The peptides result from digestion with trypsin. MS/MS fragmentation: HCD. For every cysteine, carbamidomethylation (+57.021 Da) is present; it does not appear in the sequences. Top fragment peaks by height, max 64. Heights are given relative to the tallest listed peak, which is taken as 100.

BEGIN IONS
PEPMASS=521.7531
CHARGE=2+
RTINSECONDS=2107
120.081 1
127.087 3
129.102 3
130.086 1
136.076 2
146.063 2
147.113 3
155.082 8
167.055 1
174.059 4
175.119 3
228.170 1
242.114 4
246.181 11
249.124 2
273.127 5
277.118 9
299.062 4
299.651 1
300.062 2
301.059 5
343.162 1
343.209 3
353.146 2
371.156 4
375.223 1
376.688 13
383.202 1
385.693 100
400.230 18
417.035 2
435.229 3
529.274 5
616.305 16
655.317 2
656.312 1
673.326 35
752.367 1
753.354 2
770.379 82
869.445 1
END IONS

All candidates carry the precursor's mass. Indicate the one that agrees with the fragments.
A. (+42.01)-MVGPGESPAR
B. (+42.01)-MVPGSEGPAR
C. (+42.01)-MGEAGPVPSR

Answer: B, (+42.01)-MVPGSEGPAR.

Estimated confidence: 0.99
Fragment matches:
* 127.087 = PG-CO internal
* 146.063 = a1
* 155.082 = PG internal
* 174.059 = b1
* 175.119 = y1
* 242.114 = PGS internal
* 273.127 = b2
* 299.651 = y6-H2O^2+
* 343.209 = y3
* 371.156 = PGSE internal
* 376.688 = y8-H2O^2+
* 383.202 = y4-NH3
* 385.693 = y8^2+
* 400.230 = y4
* 435.229 = y9^2+
* 529.274 = y5
* 616.305 = y6
* 655.317 = y7-H2O
* 673.326 = y7
* 752.367 = y8-H2O
* 753.354 = y8-NH3
* 770.379 = y8
* 869.445 = y9